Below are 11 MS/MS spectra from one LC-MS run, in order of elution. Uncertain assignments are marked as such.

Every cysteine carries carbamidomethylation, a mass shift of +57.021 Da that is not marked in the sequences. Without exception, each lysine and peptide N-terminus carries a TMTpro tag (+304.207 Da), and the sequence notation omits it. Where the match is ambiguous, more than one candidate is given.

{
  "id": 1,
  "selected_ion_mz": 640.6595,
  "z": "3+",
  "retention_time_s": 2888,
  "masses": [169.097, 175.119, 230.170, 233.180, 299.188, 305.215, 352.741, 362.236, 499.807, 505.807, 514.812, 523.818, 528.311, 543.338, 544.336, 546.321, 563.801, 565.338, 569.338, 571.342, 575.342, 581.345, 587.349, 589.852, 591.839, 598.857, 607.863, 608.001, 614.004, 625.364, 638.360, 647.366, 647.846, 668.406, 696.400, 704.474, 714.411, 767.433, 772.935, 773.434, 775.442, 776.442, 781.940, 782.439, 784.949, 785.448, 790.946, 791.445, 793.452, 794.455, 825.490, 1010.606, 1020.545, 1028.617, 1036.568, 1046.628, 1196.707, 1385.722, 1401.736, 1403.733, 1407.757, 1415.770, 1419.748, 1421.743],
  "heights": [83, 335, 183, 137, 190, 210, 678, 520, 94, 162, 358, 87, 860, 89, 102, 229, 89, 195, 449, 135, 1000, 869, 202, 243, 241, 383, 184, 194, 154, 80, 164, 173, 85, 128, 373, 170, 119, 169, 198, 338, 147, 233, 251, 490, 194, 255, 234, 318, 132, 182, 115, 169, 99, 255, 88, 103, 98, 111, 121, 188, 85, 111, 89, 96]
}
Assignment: GPS[Phospho]PAPASS[Phospho]PKR (prob. 80%); or GPS[Phospho]PAPAS[Phospho]SPKR (prob. 15%)
Interpreted peaks for the first candidate: 175.119 y1, 305.215 whole tag, 352.741 y3^2, 362.236 b1, 514.812 y7-H3PO4^2, 528.311 b3-H3PO4, 563.801 y7^2, 598.857 y9-H3PO4^2, 608.001 p-H3PO4^3, 625.364 b4-H3PO4, 647.846 y9^2, 696.400 b5-H3PO4, 704.474 y3, 793.452 b6-H3PO4, 1028.617 y7-H3PO4, 1196.707 y9-H3PO4

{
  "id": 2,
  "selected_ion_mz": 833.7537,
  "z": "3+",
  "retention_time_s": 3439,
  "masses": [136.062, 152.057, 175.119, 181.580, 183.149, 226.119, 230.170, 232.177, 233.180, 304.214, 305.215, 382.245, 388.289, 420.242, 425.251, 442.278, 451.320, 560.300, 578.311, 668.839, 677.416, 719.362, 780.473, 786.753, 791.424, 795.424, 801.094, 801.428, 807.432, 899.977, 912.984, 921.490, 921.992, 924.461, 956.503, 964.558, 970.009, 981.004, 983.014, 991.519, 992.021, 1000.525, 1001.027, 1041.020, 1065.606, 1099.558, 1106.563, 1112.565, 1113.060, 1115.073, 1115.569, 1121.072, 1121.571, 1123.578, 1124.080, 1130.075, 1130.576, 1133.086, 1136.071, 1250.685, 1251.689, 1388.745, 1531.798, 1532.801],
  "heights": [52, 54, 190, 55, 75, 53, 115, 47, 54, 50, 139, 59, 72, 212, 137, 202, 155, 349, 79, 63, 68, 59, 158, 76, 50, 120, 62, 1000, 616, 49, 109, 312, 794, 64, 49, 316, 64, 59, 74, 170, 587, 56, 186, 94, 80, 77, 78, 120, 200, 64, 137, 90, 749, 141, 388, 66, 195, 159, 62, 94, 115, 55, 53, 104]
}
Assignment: DAS[Phospho]PGRGSHGQTPSPGALPLGR (prob. 90%)
Error: +1.6 ppm | Intensity explained: 28%
Interpreted peaks: 175.119 y1, 226.119 internal PGA, 305.215 whole tag, 420.242 b1, 425.251 y4-NH3, 442.278 y4, 560.300 b3-H3PO4, 668.839 b11-H3PO4^2, 719.362 b12-H3PO4^2, 780.473 y8, 801.094 p-H3PO4^3, 912.984 y19-NH3^2, 921.490 y19^2, 964.558 y10, 991.519 y21-H3PO4^2, 1065.606 y11, 1250.685 y13, 1251.689 y13 isotope, 1531.798 y16

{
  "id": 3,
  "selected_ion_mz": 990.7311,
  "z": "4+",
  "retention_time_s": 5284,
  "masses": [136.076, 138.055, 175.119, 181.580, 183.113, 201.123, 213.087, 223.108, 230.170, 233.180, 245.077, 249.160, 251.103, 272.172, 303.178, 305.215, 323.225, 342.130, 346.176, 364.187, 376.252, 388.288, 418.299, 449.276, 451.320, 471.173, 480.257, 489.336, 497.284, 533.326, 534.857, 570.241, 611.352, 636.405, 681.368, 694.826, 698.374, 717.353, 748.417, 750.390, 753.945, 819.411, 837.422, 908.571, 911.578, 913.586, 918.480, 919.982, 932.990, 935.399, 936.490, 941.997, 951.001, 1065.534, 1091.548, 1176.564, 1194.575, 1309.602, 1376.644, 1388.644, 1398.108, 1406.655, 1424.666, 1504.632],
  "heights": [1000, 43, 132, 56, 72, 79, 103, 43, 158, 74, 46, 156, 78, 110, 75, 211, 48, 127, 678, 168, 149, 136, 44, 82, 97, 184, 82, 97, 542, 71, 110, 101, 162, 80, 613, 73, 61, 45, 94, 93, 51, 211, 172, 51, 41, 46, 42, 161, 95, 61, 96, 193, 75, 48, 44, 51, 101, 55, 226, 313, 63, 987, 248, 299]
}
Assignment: ALFKPPEDSQDDES[Phospho]DSDAEEEQTTKR (prob. 35%); or ALFKPPEDS[Phospho]QDDESDSDAEEEQTTKR (prob. 25%); or ALFKPPEDSQDDESDS[Phospho]DAEEEQTTKR (prob. 25%)
Interpreted peaks for the first candidate: 175.119 y1, 305.215 whole tag, 376.252 b1, 489.336 b2, 534.857 b4^2, 636.405 b3, 698.374 y9^2, 753.945 b8^2, 1309.602 b18-H2O^2

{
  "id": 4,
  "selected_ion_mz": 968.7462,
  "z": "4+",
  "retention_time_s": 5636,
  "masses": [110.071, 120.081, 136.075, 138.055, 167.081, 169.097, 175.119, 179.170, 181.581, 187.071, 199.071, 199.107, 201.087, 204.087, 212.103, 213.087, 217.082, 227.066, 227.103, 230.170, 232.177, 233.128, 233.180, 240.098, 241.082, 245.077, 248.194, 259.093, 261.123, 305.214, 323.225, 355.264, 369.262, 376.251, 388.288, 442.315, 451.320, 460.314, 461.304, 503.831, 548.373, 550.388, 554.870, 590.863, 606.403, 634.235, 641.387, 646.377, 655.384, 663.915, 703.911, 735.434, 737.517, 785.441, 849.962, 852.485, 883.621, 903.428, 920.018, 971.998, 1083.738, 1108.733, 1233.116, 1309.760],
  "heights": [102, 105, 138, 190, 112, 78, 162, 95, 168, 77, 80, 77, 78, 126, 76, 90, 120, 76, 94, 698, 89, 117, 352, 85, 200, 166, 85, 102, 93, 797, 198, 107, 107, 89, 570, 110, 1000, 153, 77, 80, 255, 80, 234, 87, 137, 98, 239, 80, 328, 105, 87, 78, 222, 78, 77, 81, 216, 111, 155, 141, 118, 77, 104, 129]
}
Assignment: KLS[Phospho]SSSEPYEEDEFNDDQSIKK (prob. 90%); or KLSS[Phospho]SSEPYEEDEFNDDQSIKK (prob. 5%)
Error: -0.0 ppm | Intensity explained: 42%
Interpreted peaks for the first candidate: 120.081 Imm-F, 136.075 Imm-Y, 305.214 whole tag, 369.262 b1^2, 442.315 y2^2, 451.320 y1, 460.314 b3-H3PO4^2, 503.831 b4-H3PO4^2, 590.863 b6-H3PO4^2, 606.403 y5^2, 634.235 internal PYEED, 655.384 b7-H3PO4^2, 663.915 y6^2, 703.911 b8-H3PO4^2, 737.517 b1, 785.441 b9-H3PO4^2, 849.962 b10-H3PO4^2, 883.621 y2, 971.998 b12-H3PO4^2, 1083.738 y4, 1233.116 y15^2, 1309.760 b7-H3PO4

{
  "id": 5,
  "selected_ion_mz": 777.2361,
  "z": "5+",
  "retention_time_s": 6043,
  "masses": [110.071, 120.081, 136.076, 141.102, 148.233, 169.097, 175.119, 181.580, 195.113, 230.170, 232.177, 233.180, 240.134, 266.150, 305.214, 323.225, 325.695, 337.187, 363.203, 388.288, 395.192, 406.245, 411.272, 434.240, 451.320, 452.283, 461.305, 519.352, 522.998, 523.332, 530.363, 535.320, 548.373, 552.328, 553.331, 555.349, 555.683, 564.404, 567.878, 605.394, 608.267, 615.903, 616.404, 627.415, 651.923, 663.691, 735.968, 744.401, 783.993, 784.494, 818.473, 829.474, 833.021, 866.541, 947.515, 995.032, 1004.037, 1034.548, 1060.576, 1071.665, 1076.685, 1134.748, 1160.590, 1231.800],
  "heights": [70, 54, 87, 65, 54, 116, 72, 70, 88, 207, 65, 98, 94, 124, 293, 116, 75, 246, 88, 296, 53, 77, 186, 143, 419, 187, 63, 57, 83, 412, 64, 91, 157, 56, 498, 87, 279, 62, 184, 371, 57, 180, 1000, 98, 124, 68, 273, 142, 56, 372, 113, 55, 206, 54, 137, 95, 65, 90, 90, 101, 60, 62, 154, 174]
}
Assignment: FTPPAESGS[Phospho]PSKETLPPPAAPPKPGK (prob. 85%); or FTPPAESGSPS[Phospho]KETLPPPAAPPKPGK (prob. 5%)
Error: -1.2 ppm | Intensity explained: 73%
Interpreted peaks for the first candidate: 120.081 Imm-F, 141.102 internal PA-CO, 169.097 internal PA, 195.113 internal PP, 240.134 internal PAA, 266.150 internal PPA, 305.214 whole tag, 337.187 internal PPAA, 363.203 internal PPPA, 395.192 internal PPAE, 411.272 y6^3, 434.240 internal PPPAA, 451.320 y1, 452.283 b1, 519.352 y4^2, 523.332 y10^3, 530.363 internal PK, 535.320 b2-H2O, 553.331 b2, 555.683 y11^3, 567.878 y5^2, 605.394 y3, 616.404 y6^2, 627.415 internal PPK, 651.923 y7^2, 735.968 y9^2, 784.494 y10^2, 818.473 b5, 833.021 y11^2, 866.541 internal PAAPPK, 947.515 b6, 1004.037 b14-H3PO4^2, 1034.548 b7, 1060.576 b15-H3PO4^2, 1134.748 y5, 1160.590 b9-H3PO4, 1231.800 y6

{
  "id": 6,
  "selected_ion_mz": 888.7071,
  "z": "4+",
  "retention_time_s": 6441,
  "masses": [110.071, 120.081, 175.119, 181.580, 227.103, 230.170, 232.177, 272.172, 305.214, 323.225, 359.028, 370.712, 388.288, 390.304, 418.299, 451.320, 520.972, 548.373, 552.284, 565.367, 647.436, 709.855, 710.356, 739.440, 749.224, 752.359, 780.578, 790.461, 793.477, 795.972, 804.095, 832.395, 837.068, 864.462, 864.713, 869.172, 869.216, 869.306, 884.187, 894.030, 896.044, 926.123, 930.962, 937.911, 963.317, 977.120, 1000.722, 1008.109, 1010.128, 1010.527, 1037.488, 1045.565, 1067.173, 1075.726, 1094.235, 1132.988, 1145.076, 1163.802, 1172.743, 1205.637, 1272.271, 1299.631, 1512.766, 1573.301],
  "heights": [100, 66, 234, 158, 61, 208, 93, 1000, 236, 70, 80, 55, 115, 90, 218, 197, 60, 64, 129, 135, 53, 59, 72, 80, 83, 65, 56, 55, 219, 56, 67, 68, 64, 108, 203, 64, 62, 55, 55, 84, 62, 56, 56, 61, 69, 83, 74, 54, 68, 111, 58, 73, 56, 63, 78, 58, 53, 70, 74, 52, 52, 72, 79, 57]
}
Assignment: LFLDHDKTLQTDSIDSFETQRT[Phospho]PR (prob. 80%); or LFLDHDKTLQTDSIDSFET[Phospho]QRTPR (prob. 10%)
Interpreted peaks for the first candidate: 110.071 Imm-H, 120.081 Imm-F, 175.119 y1, 272.172 y2, 305.214 whole tag, 370.712 y6-H3PO4^2, 390.304 a1, 418.299 b1, 552.284 y9-H3PO4^2, 565.367 b2, 709.855 y12-H3PO4^2, 710.356 y12-H3PO4^2 isotope, 739.440 b7^2, 793.477 b4, 1045.565 b6

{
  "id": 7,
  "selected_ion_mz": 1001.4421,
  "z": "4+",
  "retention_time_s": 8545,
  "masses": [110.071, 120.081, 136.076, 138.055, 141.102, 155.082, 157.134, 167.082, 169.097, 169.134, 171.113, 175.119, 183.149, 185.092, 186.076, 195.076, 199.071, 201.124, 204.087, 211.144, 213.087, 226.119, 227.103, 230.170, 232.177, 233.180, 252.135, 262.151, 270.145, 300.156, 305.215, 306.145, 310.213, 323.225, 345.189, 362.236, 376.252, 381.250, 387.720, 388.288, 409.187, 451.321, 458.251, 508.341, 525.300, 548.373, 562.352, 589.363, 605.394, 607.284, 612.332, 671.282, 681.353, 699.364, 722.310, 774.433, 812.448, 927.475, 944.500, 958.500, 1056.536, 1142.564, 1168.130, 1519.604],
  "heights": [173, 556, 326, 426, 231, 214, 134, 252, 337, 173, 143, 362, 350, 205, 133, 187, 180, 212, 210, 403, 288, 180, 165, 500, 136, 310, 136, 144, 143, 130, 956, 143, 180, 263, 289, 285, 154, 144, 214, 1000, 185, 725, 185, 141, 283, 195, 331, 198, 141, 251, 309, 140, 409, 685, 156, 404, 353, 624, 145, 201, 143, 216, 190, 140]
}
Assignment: GYSSLDQSPDEKPLVALDT[Phospho]DS[Phospho]DDDFDM[Oxidation]SR (prob. 80%)
Interpreted peaks: 120.081 Imm-F, 136.076 Imm-Y, 175.119 y1, 262.151 y2, 300.156 internal ALD, 305.215 whole tag, 310.213 internal PLV, 345.189 y3-CH4SO, 362.236 b1, 381.250 internal PLVA, 409.187 y3, 525.300 b2, 607.284 y5-CH4SO, 612.332 b3, 671.282 y5, 681.353 b4-H2O, 699.364 b4, 722.310 y6-CH4SO, 774.433 internal PDEK, 812.448 b5, 927.475 b6, 958.500 b12^2, 1142.564 b8

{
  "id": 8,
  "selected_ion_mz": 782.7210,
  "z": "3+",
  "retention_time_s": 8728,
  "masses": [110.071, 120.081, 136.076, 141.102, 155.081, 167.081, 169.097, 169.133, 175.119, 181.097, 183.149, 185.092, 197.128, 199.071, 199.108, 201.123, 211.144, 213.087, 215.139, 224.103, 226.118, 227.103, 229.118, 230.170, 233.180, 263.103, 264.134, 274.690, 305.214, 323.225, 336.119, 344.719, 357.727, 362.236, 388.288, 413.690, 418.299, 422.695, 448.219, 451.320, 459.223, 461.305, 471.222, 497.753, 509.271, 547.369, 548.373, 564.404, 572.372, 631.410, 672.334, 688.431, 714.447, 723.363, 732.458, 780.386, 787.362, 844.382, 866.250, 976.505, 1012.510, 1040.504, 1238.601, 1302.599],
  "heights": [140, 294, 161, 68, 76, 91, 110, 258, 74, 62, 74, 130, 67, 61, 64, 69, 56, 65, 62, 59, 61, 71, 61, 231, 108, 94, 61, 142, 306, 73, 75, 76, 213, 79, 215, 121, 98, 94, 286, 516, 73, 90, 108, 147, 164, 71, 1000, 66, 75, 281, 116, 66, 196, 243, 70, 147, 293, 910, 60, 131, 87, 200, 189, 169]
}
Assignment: GM[Oxidation]YDGPVFDLTTT[Phospho]PK (prob. 95%)
Error: -4.2 ppm | Intensity explained: 63%
Interpreted peaks: 120.081 Imm-F, 136.076 Imm-Y, 155.081 internal GP, 169.133 internal PV-CO, 197.128 internal PV, 201.123 internal DL-CO, 215.139 internal LT, 229.118 internal DL, 263.103 internal FD, 274.690 y2^2, 305.214 whole tag, 336.119 internal YDG, 362.236 b1, 451.320 y1, 459.223 internal PVFD, 509.271 b2, 548.373 y2, 631.410 y3-H3PO4, 672.334 b3, 723.363 b4-CH4SO, 732.458 y4-H3PO4, 780.386 b5-CH4SO, 787.362 b4, 844.382 b5, 976.505 b7-CH4SO, 1012.510 a7, 1040.504 b7, 1238.601 b9-CH4SO, 1302.599 b9

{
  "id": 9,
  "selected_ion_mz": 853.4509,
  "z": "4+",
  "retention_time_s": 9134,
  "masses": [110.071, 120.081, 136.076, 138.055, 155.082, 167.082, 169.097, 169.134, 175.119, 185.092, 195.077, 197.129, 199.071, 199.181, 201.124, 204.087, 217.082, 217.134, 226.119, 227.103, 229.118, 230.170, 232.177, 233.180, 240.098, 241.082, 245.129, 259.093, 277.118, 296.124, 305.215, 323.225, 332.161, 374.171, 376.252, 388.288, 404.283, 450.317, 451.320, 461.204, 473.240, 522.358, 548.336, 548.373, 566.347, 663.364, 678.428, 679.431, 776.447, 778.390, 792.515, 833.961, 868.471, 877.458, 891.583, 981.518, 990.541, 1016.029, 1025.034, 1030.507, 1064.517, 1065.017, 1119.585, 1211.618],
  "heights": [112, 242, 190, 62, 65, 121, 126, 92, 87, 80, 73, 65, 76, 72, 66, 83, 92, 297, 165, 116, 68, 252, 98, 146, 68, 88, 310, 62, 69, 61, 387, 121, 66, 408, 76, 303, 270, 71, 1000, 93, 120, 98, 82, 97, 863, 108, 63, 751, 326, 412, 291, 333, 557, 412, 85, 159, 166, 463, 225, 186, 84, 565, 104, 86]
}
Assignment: VSGDDVIEKDS[Phospho]PESPFEVIIDK (prob. 99%)
Error: +0.5 ppm | Intensity explained: 74%
Interpreted peaks: 120.081 Imm-F, 167.082 internal SP-H2O, 185.092 internal SP, 199.071 internal ES-H2O, 201.124 internal EV-CO, 217.082 internal ES, 217.134 internal PF-CO, 227.103 internal PE, 229.118 internal EV, 245.129 internal PF, 277.118 internal FE, 305.215 whole tag, 332.161 internal SPF, 374.171 internal PFE, 404.283 b1, 451.320 y1, 461.204 internal ESPF, 473.240 internal PFEV, 548.336 b3, 566.347 y2, 663.364 b4, 679.431 y3, 776.447 b9^2, 778.390 b5, 792.515 y4, 833.961 b10^2, 868.471 b11-H3PO4^2, 877.458 b6, 891.583 y5, 981.518 b13-H3PO4^2, 990.541 b7, 1025.034 b14-H3PO4^2, 1030.507 b13^2, 1065.017 b14-H2O^2, 1119.585 b8, 1211.618 b17-H3PO4^2

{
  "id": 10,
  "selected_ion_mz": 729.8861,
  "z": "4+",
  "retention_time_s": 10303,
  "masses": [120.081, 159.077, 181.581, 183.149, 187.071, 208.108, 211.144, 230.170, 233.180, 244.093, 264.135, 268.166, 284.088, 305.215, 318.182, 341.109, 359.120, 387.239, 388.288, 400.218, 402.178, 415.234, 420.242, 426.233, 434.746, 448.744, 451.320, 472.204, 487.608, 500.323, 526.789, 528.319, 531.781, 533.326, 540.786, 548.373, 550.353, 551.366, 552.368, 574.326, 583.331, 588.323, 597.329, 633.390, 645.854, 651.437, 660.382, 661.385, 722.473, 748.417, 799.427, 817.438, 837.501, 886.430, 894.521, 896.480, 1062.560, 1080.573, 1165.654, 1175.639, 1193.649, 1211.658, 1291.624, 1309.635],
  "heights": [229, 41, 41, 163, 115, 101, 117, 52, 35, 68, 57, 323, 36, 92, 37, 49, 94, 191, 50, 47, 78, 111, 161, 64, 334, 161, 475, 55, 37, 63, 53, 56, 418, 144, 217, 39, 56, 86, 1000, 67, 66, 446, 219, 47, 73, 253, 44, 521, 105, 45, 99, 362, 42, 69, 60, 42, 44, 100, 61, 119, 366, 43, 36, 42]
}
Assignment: DLQSS[Phospho]PPSLPLGFLGEGDAVTK (prob. 95%)
Error: -0.9 ppm | Intensity explained: 54%
Interpreted peaks: 120.081 Imm-F, 159.077 internal GE-CO, 183.149 internal LP-CO, 187.071 internal GE, 211.144 internal LP, 244.093 internal GEG, 268.166 internal PLG, 305.215 whole tag, 318.182 internal LGF, 359.120 internal GEGD, 415.234 internal PLGF, 420.242 b1, 451.320 y1, 528.319 internal PLGFL, 533.326 b2, 552.368 y2, 633.390 a3, 651.437 y3, 661.385 b3, 722.473 y4, 748.417 b4, 817.438 b5-H3PO4, 837.501 y5, 894.521 y6, 1211.658 b9-H3PO4, 1291.624 b9-H2O, 1309.635 b9

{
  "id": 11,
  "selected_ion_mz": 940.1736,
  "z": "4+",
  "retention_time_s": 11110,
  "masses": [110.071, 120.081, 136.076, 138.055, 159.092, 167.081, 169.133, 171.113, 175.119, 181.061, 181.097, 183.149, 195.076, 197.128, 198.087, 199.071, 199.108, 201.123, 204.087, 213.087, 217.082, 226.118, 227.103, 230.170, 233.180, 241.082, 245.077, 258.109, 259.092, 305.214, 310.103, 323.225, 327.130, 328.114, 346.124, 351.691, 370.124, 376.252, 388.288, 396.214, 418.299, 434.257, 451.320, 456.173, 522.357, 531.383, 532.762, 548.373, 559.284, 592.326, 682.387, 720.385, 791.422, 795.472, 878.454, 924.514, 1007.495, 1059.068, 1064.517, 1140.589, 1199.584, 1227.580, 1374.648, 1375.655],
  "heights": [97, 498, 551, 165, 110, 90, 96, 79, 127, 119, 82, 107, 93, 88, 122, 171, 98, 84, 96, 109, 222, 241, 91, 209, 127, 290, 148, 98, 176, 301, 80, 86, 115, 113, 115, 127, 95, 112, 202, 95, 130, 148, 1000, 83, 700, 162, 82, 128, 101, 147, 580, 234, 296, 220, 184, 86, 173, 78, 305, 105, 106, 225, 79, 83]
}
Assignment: EGTQASEGYFSQS[Phospho]QEEEFAQSEELCAK (prob. 50%); or EGTQASEGYFS[Phospho]QSQEEEFAQSEELCAK (prob. 45%)
Interpreted peaks for the first candidate: 120.081 Imm-F, 136.076 Imm-Y, 199.071 internal SE-H2O, 217.082 internal SE, 241.082 internal EE-H2O, 258.109 internal QE, 259.092 internal EE, 305.214 whole tag, 328.114 internal SEE-H2O, 346.124 internal SEE, 434.257 b1, 451.320 y1, 522.357 y2, 592.326 b3, 682.387 y3, 720.385 b4, 791.422 b5, 795.472 y4, 878.454 b6, 924.514 y5, 1007.495 b7, 1064.517 b8, 1140.589 y7, 1199.584 a9, 1227.580 b9, 1374.648 b10, 1375.655 b10 isotope

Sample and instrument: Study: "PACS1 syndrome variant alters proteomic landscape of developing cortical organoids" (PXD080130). The analysed material came from Homo sapiens. Conditions of this sample: material: cortical organoids. For digestion, trypsin was used. Instrument used: Orbitrap Fusion Lumos. Fragmentation used: HCD.